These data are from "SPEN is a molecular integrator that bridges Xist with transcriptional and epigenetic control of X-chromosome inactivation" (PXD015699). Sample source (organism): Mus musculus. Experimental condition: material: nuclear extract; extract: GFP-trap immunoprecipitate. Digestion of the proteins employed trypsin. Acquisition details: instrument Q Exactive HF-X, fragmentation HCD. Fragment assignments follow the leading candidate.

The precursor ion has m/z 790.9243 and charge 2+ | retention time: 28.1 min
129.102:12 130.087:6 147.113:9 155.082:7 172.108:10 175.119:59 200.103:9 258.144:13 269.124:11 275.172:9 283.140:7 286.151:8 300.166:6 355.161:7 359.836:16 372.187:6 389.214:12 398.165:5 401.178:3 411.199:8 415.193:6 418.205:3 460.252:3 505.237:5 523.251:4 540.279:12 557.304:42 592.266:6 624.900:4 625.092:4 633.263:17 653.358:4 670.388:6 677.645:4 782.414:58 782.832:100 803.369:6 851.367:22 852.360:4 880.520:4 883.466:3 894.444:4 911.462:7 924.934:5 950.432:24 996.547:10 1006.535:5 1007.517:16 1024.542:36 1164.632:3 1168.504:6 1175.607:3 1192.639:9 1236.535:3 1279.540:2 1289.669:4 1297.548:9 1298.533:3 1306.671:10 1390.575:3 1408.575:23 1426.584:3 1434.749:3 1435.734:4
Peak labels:
m/z 147.11: y1 +K
m/z 275.17: y2 +Q
m/z 389.21: y3 +N
m/z 460.25: y4 +A
m/z 557.30: y5 +P
m/z 670.39: y6 +L
m/z 880.52: y8 +PI
m/z 200.10: b2 +QA
m/z 911.46: b8
m/z 1024.54: b9 +L
m/z 1192.64: b11 +PA
m/z 1306.67: b12 +N
m/z 129.10: y1-H2O
m/z 130.09: y1-NH3
m/z 258.14: y2-NH3
m/z 372.19: y3-NH3
m/z 540.28: y5-NH3
m/z 653.36: y6-NH3
m/z 398.17: b4-H2O
m/z 1006.54: b9-H2O
m/z 1007.52: b9-NH3
m/z 1175.61: b11-NH3
m/z 172.11: a2
m/z 883.47: a8
m/z 996.55: a9
m/z 1164.63: a11
m/z 782.41: parent-NH3^2+
m/z 283.14: int. PAN
m/z 286.15: int. ER
m/z 411.20: int. PANQ
Likeliest peptide: QAESERPILPANQK (almost certain, 98%)
Calculated monoisotopic mass: 1579.8318 Da
Error: +1.4 ppm
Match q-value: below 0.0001
Protein: Microprocessor complex subunit DGCR8 (Dgcr8, Q9EQM6)
Species: Mus musculus
Order not shown by the fragments: Q1-A2, E3-R6, P7-I8